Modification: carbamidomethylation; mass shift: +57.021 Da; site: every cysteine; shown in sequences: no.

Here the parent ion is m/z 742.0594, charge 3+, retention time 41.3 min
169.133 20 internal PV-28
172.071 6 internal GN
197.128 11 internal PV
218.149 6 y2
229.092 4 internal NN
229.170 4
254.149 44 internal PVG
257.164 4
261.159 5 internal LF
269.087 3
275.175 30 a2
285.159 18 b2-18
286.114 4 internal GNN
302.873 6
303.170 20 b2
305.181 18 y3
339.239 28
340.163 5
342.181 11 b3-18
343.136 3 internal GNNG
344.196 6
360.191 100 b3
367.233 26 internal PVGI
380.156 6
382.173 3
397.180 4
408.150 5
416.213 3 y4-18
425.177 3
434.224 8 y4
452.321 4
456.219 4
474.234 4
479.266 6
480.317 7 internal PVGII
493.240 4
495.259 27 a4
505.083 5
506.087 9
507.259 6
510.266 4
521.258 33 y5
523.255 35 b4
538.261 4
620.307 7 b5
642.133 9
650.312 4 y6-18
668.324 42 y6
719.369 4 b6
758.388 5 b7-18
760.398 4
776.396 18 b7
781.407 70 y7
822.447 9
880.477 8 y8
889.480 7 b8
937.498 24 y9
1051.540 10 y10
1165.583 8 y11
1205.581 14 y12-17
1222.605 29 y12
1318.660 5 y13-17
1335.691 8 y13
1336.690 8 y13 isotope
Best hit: [+42.0106]-IFGYPVGIIGNNGVLFSESAK
Confidence in the match: fairly confident, 85%
Mods: acetylation on the N-terminus
Chemical formula: C104H158N24O30
Monoisotopic mass: 2223.1576 Da
Precursor mass error: -0.5 ppm
Bonds covered: 18 of 20
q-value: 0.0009
Protein match: Methylcrotonoyl-CoA carboxylase beta chain, mitochondrial (Mccc2, Q3ULD5)
Residues the ladder does not order: I1-F2, A20-K21

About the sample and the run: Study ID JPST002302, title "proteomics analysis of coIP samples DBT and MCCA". Species sampled: Mus musculus. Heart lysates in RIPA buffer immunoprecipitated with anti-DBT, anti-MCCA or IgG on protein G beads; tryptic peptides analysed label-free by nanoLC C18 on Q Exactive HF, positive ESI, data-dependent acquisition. Sample conditions: treatment: anti-MCCA antibody pull-down. Protein cleavage by trypsin. Note that fragmentation was by HCD.